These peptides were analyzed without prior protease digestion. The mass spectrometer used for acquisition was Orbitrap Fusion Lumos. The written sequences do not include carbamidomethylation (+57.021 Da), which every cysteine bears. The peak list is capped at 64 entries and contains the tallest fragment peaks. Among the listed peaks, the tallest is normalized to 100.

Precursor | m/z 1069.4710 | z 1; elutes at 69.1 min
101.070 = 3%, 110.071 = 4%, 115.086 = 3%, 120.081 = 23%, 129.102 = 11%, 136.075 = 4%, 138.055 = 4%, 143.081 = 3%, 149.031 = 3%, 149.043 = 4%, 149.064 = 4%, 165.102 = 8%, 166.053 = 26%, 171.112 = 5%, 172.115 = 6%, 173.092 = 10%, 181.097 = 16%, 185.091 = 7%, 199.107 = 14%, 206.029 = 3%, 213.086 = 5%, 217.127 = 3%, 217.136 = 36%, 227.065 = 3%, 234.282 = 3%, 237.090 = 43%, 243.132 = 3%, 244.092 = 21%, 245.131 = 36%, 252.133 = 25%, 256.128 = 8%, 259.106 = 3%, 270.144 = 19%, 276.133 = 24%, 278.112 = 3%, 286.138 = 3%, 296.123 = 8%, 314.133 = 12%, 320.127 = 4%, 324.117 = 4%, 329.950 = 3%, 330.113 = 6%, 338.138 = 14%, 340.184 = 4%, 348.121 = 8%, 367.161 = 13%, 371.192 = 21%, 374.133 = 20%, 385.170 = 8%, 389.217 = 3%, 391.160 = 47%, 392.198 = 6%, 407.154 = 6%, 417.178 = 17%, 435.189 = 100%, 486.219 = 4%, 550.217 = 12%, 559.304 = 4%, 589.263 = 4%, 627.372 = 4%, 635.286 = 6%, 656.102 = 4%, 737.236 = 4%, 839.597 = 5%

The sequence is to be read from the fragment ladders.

Given a precursor m/z of 1069.4710 and a charge of 1+, the neutral mass equals 1068.464 Da.

Stepping through the y ions from the C-terminus, beginning from water plus a proton (19.018):
y1 166.053: +147.035 = M(+15.99)
y2 237.090: +71.037 = A
y3 338.138: +101.048 = T
y4 435.189: +97.051 = P
y5 550.217: +115.028 = D
From the final y ion to the full peptide (MH+): 519.25 = an open gap

b ions, from the N-terminus, starting at a proton (1.007):
b2 245.131: +244.124 = a gap that could be F + P, or L/I + M
b3 392.198: +147.067 = F
b5 635.286: +243.088 = a gap that could be D + Q, or E + N, or G + W

Given the precursor mass, the b ion at 392.198 and the y ion at 550.217 break bonds that are 128.06 apart: Q

Result: [244.124]FQDPTAM(ox), incomplete where a mass is shown.

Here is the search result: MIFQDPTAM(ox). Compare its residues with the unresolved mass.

MI accounts for the 244.124 gap (calc. 244.125).
Peptide mass: 1068.462 Da (calculated).

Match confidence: firm, 99%
Labelled peaks: y4 435.189, internal FQD 391.160, y2 237.090, b2 245.131, a2 217.136, y1 166.053, internal PTA-H2O 252.133, internal FQ 276.133, Imm-F 120.081, internal QD 244.092, y4-CH4SO 371.192, internal PTA 270.144, y4-H2O 417.178, internal PT-H2O 181.097, internal PT 199.107, y3 338.138, y5 550.217, internal DPT 314.133, y2-CH4SO 173.092, internal DPT-H2O 296.123, internal DPTA 385.170, internal DP-CO 185.091, b3 392.198, b5 635.286, internal PT-CO 171.112, internal DP 213.086, y5-CH4SO 486.219, y3-H2O 320.127, internal IFQ 389.217, Imm-Q 101.070